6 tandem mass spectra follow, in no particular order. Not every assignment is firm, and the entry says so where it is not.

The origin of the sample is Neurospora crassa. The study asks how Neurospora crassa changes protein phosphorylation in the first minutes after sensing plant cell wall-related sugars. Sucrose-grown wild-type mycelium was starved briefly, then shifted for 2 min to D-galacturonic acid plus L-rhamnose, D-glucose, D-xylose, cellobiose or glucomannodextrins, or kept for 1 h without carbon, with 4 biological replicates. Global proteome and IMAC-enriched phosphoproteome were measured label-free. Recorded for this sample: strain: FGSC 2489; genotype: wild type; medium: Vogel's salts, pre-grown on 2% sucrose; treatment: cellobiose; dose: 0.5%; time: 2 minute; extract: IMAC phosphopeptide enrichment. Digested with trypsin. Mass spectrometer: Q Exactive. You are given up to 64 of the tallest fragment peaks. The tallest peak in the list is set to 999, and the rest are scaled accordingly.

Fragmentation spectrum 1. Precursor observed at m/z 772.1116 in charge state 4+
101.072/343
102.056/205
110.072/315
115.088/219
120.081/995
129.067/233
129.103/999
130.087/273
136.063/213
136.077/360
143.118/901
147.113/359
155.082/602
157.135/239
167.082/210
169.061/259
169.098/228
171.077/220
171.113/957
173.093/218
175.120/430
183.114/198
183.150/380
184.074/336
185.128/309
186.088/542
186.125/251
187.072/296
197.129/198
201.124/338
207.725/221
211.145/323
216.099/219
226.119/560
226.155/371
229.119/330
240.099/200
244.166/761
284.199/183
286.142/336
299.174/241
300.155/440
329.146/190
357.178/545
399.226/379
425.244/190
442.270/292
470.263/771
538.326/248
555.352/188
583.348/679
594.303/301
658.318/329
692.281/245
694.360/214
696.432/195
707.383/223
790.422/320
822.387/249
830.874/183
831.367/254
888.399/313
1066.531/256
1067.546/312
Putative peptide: LGLDAILGQSSTAVSNTDGKTS(ph)PVGSHS(ph)PK isolated at M+1 45%; alternatively LGLDAILGQSSTAVSNTDGKTS(ph)PVGS(ph)HSPK isolated at M+1 15%; alternatively LGLDAILGQSSTAVSNTDGKT(ph)SPVGSHS(ph)PK isolated at M+1 10%; alternatively LGLDAILGQSSTAVS(ph)NTDGKTSPVGSHS(ph)PK isolated at M+1 5%
The peaks do not settle the modification site.
Identified fragments for the leading candidate: {"101.072": "imm. Q", "110.072": "imm. H", "129.103": "y1-H2O", "130.087": "y1-NH3", "143.118": "a2", "147.113": "y1", "171.113": "b2", "226.155": "y2-H2O", "244.166": "y2", "284.199": "b3", "286.142": "GLD internal", "299.174": "LGQ internal", "300.155": "LDA internal", "357.178": "GLDA internal", "399.226": "b4", "442.270": "a5", "470.263": "b5", "555.352": "a6", "583.348": "b6", "594.303": "y6-H3PO4", "692.281": "y6", "696.432": "b7", "790.422": "y8-H3PO4", "830.874": "y16-H3PO4++", "888.399": "y8"}

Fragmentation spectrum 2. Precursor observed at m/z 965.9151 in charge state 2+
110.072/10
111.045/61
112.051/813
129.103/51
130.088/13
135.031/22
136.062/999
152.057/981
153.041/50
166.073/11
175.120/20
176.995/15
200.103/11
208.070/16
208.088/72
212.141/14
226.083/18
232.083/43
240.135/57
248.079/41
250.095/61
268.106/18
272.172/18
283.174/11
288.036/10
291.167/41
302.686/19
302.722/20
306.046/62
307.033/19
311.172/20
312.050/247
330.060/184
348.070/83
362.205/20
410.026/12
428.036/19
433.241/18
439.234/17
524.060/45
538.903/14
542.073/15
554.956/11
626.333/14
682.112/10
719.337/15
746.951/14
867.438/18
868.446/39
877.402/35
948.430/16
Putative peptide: GSLAQTS(ph)EQASAGNDAASGK isolated at M+1 40%; alternatively GSLAQT(ph)SEQASAGNDAASGK isolated at M+1 35%; alternatively GS(ph)LAQTSEQASAGNDAASGK isolated at M+1 15%
The peaks do not settle the modification site.
Identified fragments for the leading candidate: {"129.103": "y1-H2O", "130.088": "y1-NH3", "240.135": "b3-H2O", "291.167": "y3", "311.172": "b4-H2O", "362.205": "y4", "433.241": "y5", "439.234": "b5-H2O", "719.337": "y8", "877.402": "y10", "948.430": "y11"}

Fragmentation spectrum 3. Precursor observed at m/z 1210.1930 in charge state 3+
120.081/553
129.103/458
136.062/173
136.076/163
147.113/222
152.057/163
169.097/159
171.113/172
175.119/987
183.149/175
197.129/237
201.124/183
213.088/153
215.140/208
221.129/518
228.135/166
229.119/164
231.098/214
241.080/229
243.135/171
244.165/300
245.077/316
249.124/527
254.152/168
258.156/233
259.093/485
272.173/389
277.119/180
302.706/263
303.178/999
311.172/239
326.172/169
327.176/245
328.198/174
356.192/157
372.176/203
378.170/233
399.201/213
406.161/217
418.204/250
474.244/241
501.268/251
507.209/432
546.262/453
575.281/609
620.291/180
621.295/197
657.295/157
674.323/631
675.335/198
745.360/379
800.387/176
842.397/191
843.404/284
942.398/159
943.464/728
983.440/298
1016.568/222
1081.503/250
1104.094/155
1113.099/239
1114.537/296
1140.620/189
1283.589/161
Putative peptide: RTS(ph)FGTASLIGNNLEEGGITESDSS(ph)PTAQQDGAR isolated at M+2 30%; alternatively RTS(ph)FGTASLIGNNLEEGGITES(ph)DSSPTAQQDGAR isolated at M+2 10%; alternatively RTS(ph)FGTASLIGNNLEEGGITESDS(ph)SPTAQQDGAR isolated at M+2 5%; alternatively RT(ph)SFGTASLIGNNLEEGGITESDSS(ph)PTAQQDGAR isolated at M+2 5%
The peaks do not settle the modification site.
Identified fragments for the leading candidate: {"120.081": "imm. F", "175.119": "y1", "228.135": "GGI internal", "258.156": "b2", "303.178": "y3", "327.176": "b3-H3PO4", "372.176": "LEE internal", "399.201": "IGNN internal", "418.204": "y4", "474.244": "b4-H3PO4", "546.262": "y5", "657.295": "y6-NH3", "674.323": "y6", "745.360": "y7", "943.464": "y9", "983.440": "b9-H2O", "1114.537": "b10"}

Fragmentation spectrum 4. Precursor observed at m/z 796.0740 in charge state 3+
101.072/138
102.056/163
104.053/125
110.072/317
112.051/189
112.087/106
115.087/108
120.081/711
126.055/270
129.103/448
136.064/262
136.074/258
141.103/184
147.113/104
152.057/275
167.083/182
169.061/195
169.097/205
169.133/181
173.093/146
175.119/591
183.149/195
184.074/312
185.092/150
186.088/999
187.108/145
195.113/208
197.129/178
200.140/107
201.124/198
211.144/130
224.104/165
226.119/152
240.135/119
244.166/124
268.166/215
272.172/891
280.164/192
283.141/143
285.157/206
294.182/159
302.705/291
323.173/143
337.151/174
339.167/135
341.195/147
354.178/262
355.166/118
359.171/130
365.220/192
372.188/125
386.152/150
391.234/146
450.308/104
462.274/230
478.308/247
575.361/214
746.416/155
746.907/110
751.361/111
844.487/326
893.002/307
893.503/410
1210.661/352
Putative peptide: ANVSMPPPVALPQASSSLAKS(ph)PR isolated at M+1 80%
Identified fragments: {"101.072": "imm. Q", "104.053": "imm. M", "112.087": "imm. R-NH3", "169.061": "b2-NH3", "175.119": "y1", "186.088": "b2", "268.166": "PVA internal", "272.172": "y2", "285.157": "b3", "294.182": "PPV internal", "341.195": "y3-H3PO4", "354.178": "b4-H2O", "365.220": "PPVA internal", "372.188": "b4", "391.234": "PPPV internal", "462.274": "PPPVA internal", "844.487": "y17-H3PO4++", "893.002": "y18-H3PO4++", "893.503": "y18-H3PO4++ isotope", "1210.661": "y12-H3PO4"}

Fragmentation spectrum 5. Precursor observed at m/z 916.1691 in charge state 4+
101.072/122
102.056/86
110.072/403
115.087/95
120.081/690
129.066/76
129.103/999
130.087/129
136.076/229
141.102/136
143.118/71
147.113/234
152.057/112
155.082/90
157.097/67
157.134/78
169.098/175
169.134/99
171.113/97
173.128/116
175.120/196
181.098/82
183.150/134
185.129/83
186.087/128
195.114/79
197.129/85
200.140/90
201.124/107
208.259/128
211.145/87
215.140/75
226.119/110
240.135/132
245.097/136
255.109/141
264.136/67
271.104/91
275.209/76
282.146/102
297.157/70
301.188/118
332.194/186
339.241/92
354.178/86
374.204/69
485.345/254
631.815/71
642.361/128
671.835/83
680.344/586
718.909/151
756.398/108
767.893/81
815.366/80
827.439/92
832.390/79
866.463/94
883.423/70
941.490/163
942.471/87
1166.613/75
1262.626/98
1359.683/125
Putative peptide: unidentified

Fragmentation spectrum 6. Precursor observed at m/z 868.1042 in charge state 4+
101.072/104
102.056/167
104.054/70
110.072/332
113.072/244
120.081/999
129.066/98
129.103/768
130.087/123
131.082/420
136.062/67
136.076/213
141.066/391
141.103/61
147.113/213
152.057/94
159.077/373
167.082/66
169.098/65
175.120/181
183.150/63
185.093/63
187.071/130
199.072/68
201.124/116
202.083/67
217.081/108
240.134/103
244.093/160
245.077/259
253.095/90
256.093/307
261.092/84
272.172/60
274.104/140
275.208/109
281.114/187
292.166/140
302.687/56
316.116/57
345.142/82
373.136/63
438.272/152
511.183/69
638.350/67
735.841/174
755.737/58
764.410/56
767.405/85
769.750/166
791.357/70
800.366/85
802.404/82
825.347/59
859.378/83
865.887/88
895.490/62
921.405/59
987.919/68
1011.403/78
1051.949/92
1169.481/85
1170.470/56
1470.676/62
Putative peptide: GTDASNLHDEEVGADEMEFS(ph)DDEKEAEYKK isolated at M+1 99%
Explained intensity: 76% | Bond coverage: 9 of 29
Identified fragments: {"101.072": "GA-CO internal", "102.056": "imm. E", "104.054": "imm. M", "110.072": "imm. H", "120.081": "imm. F", "129.066": "GA internal", "129.103": "y1-H2O", "130.087": "y1-NH3", "131.082": "a2", "136.076": "imm. Y", "141.066": "b2-H2O", "147.113": "y1", "159.077": "b2", "187.071": "DA internal", "199.072": "TD-H2O internal", "202.083": "SN internal", "217.081": "TD internal", "244.093": "GAD internal", "245.077": "DE internal", "253.095": "HD internal", "256.093": "b3-H2O", "261.092": "EM internal", "274.104": "b3", "275.208": "y2", "292.166": "YK internal", "316.116": "ADE internal", "345.142": "b4", "373.136": "GADE internal", "438.272": "y3", "511.183": "HDEE internal", "638.350": "y5", "735.841": "y12-H3PO4++", "800.366": "y13-H3PO4++", "865.887": "y14-H3PO4++", "895.490": "y7", "987.919": "y16-H3PO4++", "1051.949": "y18-H3PO4++", "1169.481": "b11", "1470.676": "y12-H3PO4"}